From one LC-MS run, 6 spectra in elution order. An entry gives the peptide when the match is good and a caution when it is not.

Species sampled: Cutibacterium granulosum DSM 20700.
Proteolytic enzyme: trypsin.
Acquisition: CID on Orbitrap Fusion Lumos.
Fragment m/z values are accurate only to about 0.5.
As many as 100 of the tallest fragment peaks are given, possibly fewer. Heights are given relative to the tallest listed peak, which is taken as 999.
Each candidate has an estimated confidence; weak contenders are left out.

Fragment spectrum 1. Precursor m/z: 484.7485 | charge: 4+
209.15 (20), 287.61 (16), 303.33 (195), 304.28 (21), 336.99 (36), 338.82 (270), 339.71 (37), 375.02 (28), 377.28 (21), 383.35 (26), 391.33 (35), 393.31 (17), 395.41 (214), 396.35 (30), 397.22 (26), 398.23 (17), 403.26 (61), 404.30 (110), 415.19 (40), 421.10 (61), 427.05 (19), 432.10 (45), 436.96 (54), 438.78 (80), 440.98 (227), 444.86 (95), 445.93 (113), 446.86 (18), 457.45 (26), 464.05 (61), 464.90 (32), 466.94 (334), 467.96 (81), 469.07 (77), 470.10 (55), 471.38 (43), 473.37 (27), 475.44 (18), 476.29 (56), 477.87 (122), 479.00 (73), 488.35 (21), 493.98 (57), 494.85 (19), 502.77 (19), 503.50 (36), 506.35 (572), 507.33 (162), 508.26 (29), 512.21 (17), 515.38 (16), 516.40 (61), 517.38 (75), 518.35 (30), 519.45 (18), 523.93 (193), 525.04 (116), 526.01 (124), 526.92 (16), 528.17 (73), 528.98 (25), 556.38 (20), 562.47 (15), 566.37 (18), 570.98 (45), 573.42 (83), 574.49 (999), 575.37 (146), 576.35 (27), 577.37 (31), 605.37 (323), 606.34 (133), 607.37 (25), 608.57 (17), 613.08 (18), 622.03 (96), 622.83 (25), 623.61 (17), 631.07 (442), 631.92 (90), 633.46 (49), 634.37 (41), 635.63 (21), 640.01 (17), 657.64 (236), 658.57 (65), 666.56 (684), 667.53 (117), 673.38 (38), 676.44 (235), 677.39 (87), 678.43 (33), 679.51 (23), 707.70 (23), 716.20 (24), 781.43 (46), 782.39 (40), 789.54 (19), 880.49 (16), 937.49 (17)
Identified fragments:
- y8^2, 466.94
- y9^2 +N, 523.93
- y10^2 +T, 574.49
- y11^2 +L, 631.07
- y12^2 +A, 666.56
- y12^3, 444.86
- y13^3 +V, 477.87
- b5, 506.35
- b6 +V, 605.37
- b6^2, 303.33
- b7 +A, 676.44
- b7^2, 338.82
- b8^2 +L, 395.41
- b9^2 +T, 445.93
- b5-H2O, 488.35
- b5 iso1, 507.33
- b6 iso1, 606.34
Putative peptide: HAPSLVALTNPSAN(deam)SYHR (confidence 0.90)
Order not shown by the fragments: H1-L5, P11-R18

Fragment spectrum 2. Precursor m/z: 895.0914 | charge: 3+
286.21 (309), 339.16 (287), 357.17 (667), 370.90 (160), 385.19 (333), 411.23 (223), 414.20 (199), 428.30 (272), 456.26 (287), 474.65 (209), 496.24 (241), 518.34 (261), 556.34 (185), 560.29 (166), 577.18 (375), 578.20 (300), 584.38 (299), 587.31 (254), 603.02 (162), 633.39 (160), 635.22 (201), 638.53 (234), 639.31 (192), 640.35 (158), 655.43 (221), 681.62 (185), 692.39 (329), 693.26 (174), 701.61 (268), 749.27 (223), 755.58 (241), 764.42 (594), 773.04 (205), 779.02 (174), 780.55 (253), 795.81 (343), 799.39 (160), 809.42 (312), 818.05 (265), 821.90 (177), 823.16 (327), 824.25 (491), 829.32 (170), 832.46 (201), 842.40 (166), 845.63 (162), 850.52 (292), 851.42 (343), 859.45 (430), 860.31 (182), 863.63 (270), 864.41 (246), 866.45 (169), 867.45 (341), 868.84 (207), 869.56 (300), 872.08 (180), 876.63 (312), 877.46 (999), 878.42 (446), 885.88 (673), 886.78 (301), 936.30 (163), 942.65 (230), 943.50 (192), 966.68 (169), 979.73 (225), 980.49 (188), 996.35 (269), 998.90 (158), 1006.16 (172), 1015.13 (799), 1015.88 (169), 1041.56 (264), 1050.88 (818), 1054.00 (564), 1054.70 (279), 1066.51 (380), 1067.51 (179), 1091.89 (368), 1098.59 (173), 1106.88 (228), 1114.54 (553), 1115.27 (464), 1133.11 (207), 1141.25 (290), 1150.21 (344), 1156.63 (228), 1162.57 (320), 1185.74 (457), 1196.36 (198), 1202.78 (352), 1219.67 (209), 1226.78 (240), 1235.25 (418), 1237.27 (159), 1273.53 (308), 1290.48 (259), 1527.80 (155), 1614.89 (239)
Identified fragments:
- y5, 577.18
- y6 +D, 692.39
- y10, 1066.51
- y14, 1527.80
- y14^2, 764.42
- y15^2 +D, 821.90
- y17^2 +EV, 936.30
- y18^2 +S, 979.73
- y19^2 +A, 1015.13
- y20^2 +A, 1050.88
- y21^2 +Q, 1114.54
- y22^2 +A, 1150.21
- y23^2 +A, 1185.74
- y24^2 +V, 1235.25
- b4, 385.19
- b5 +A, 456.26
- b6 +Q, 584.38
- b7 +A, 655.43
- b10 +ASE, 942.65
- b11 +V, 1041.56
- b12 +D, 1156.63
- b16^2, 809.42
- b20^2, 996.35
- b21^2 +D, 1054.00
- y5-NH3, 560.29
- a3, 286.21
- a5, 428.30
- a6, 556.34
- y6 iso1, 693.26
- y10 iso1, 1067.51
Putative peptide: VDVAAQAASEVDRPAHTTGN(deam)DTDKDV (confidence 0.90)
Order not shown by the fragments: V1-D2, R13-H16, T17-N20, T22-V26

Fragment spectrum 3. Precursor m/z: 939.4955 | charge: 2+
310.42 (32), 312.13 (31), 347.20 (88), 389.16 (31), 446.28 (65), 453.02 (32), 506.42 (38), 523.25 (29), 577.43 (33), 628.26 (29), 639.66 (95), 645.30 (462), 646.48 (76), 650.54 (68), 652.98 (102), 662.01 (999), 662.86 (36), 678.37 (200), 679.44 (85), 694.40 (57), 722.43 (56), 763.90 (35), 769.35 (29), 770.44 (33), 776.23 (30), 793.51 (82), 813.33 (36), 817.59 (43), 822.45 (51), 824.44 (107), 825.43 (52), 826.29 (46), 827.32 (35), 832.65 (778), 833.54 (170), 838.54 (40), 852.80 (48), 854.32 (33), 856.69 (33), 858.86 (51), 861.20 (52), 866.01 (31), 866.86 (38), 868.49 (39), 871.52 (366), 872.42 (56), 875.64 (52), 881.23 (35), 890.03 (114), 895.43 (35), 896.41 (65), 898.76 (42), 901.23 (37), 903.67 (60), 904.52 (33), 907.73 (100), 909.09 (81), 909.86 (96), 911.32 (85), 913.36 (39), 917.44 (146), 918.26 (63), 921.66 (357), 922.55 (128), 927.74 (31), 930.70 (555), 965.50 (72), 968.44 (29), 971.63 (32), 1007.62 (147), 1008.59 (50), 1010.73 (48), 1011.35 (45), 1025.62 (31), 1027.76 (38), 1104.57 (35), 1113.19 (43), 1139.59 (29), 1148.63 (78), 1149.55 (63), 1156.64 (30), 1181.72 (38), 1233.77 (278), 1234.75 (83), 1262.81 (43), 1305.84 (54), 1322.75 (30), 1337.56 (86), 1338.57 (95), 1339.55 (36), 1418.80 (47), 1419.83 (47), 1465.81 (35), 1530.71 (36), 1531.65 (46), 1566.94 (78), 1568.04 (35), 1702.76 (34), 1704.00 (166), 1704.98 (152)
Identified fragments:
- y2 +HR, 312.13
- y4 +WF, 645.30
- y6 +PE, 871.52
- y10, 1322.75
- y10^2, 662.01
- b9, 1007.62
- b11 +PE, 1233.77
- b13 +WF, 1566.94
- b14 +H, 1704.00
- y10-H2O^2, 652.98
- b3-H2O, 310.42
- prec-H2O^2, 930.70
- y4 iso1, 646.48
- y6 iso1, 872.42
- b9 iso1, 1008.59
- b11 iso1, 1234.75
- b13 iso1, 1568.04
- b14 iso1, 1704.98
Putative peptide: LLTIN(deam)GTHRPEWFHR (confidence 0.90)
Order not shown by the fragments: L1-N5, G6-R9, P10-E11, W12-F13

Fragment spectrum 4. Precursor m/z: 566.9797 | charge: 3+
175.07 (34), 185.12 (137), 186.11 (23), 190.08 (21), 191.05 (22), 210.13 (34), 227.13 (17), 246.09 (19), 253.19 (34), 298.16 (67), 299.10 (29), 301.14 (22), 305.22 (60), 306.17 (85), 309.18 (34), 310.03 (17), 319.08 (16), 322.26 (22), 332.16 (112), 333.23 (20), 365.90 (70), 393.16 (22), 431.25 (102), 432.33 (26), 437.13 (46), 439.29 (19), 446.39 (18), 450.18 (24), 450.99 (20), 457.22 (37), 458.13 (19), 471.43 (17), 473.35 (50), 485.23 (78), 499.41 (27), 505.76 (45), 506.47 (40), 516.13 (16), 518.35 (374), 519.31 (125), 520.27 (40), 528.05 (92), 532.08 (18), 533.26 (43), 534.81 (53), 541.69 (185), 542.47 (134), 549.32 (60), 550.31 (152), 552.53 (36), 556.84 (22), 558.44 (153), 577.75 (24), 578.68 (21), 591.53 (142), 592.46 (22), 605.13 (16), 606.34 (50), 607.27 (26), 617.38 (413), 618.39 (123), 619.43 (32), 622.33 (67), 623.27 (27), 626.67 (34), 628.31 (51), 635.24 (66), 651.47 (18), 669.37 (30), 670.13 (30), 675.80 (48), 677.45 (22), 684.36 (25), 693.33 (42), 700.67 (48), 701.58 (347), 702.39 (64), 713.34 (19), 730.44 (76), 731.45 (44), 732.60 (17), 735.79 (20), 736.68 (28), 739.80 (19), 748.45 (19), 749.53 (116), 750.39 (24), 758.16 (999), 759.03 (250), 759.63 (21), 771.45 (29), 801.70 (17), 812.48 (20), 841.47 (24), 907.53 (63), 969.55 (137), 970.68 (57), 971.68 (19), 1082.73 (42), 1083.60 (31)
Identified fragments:
- y3 +GQK, 332.16
- y4 +V, 431.25
- y5 +S, 518.35
- y6 +V, 617.38
- y7 +I, 730.44
- y13^2, 701.58
- y14^2 +I, 758.16
- b2 +AI, 185.12
- b3 +I, 298.16
- b9, 969.55
- b9^2, 485.23
- b10^2 +I, 541.69
- b11^2 +V, 591.53
- b13^2 +SV, 684.36
- y4 iso1, 432.33
- y5 iso1, 519.31
- y6 iso1, 618.39
- y7 iso1, 731.45
- b9 iso1, 970.68
Putative peptide: AIIFN(deam)HSGQIVSVGQK (confidence 0.75) or AIIFNHSGQ(deam)IVSVGQK (confidence 0.20)
Too few site-determining ions to place the modification firmly.

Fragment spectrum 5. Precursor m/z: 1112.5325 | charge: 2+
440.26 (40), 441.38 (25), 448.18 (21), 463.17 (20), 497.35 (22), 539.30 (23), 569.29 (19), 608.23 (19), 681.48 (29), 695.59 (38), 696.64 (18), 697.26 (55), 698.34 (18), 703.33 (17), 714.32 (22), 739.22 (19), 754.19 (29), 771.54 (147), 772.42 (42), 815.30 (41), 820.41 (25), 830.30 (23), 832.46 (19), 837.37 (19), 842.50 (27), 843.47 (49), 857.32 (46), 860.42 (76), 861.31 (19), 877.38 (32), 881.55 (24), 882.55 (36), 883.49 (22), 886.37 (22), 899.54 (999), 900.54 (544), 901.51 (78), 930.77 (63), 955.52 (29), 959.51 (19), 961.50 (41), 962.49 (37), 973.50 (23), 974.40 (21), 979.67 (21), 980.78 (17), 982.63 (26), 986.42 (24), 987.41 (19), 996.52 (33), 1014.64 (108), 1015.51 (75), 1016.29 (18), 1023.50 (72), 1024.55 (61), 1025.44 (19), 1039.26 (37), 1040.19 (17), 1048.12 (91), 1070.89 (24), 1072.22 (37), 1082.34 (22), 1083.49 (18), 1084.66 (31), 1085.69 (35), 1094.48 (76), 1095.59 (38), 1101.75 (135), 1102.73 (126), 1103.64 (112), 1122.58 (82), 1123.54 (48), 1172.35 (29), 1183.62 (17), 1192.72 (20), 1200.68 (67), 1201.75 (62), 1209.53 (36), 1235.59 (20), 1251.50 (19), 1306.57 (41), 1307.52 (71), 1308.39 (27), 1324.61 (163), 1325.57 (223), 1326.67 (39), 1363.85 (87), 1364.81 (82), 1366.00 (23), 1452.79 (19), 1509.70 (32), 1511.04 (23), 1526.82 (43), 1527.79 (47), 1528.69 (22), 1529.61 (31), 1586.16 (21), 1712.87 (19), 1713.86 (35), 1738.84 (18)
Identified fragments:
- y3 +HRK, 440.26
- y4 +V, 539.30
- y6 +GV, 695.59
- y8 +GF, 899.54
- y9 +N(deam), 1014.64
- y10 +S, 1101.75
- y11 +V, 1200.68
- y12 +Y, 1363.85
- y13 +Y, 1526.82
- b6, 697.26
- b7 +Y, 860.42
- b8 +Y, 1023.50
- b9 +V, 1122.58
- b10 +S, 1209.53
- b11 +N(deam), 1324.61
- b13 +GF, 1528.69
- y8-H2O, 881.55
- y8-NH3, 882.55
- y10-NH3, 1084.66
- b11-H2O, 1306.57
- b11-NH3, 1307.52
- y6 iso1, 696.64
- b6 iso1, 698.34
- b7 iso1, 861.31
- y8-NH3 iso1, 883.49
- y8 iso1, 900.54
- y9 iso1, 1015.51
- b9 iso1, 1123.54
- y11 iso1, 1201.75
- b11-NH3 iso1, 1308.39
- y12 iso1, 1364.81
- y13 iso1, 1527.79
Putative peptide: YAEFGEYYVSN(deam)GFGVVHRK via the M+1 peak (confidence 0.90)
Order not shown by the fragments: Y1-E6, G12-F13, G14-V15, H17-K19

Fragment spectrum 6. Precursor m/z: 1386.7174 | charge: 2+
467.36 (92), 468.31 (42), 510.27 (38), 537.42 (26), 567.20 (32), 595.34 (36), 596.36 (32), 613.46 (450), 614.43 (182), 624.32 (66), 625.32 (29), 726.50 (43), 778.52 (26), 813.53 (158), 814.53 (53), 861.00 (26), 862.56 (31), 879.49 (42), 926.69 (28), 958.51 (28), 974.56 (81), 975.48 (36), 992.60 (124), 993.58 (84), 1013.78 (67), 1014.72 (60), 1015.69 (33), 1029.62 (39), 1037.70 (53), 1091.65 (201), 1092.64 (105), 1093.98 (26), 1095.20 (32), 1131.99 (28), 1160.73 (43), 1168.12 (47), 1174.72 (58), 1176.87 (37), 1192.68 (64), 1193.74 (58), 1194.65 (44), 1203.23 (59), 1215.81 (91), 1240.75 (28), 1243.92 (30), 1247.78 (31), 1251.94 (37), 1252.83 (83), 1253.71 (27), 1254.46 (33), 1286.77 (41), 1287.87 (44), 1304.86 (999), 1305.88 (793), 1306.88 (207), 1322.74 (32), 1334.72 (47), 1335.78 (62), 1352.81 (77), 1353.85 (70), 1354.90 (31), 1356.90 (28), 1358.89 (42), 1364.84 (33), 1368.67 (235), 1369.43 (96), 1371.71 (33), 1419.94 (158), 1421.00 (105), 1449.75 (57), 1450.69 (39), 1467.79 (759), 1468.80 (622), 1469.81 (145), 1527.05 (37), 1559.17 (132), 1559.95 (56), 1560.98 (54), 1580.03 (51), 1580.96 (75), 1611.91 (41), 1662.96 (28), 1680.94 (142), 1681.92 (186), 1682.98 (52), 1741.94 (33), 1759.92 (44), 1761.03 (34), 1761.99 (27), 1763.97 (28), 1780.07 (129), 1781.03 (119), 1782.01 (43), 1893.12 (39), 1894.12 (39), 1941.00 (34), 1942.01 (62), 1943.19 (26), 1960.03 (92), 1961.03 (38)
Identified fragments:
- y6, 613.46
- y7 +I, 726.50
- y8 +S, 813.53
- y9 +I, 926.69
- y10 +S, 1013.78
- y11 +F, 1160.73
- y12 +S, 1247.78
- y13 +G, 1304.86
- y14 +N(deam), 1419.94
- y15 +C(cam), 1580.03
- y16 +T, 1680.94
- y17 +V, 1780.07
- y18 +I, 1893.12
- b5, 510.27
- b7 +GG, 624.32
- b9 +PG, 778.52
- b10 +T, 879.49
- b11 +I, 992.60
- b12 +V, 1091.65
- b13 +T, 1192.68
- b14 +C(cam), 1352.81
- b15 +N(deam), 1467.79
- b17 +GS, 1611.91
- y13-H2O, 1286.77
- y13-NH3, 1287.87
- y16-H2O, 1662.96
- b11-H2O, 974.56
- b13-H2O, 1174.72
- b14-H2O, 1334.72
- b15-H2O, 1449.75
- b18-NH3, 1741.94
- b20-H2O, 1941.00
- b20-NH3, 1942.01
- y6 iso1, 614.43
- b7 iso1, 625.32
- y8 iso1, 814.53
- b11-H2O iso1, 975.48
- b11 iso1, 993.58
- b12 iso1, 1092.64
- b13 iso1, 1193.74
- y13 iso1, 1305.88
- b14 iso1, 1353.85
- y14 iso1, 1421.00
- b15 iso1, 1468.80
- y17 iso1, 1781.03
- y18 iso1, 1894.12
- b20-NH3 iso1, 1943.19
Putative peptide: MHVAAGGPGTIVTC(cam)N(deam)GSFSISIPLAGKK via the M+1 peak (confidence 0.90)
Order not shown by the fragments: M1-A5, P8-G9, P23-K28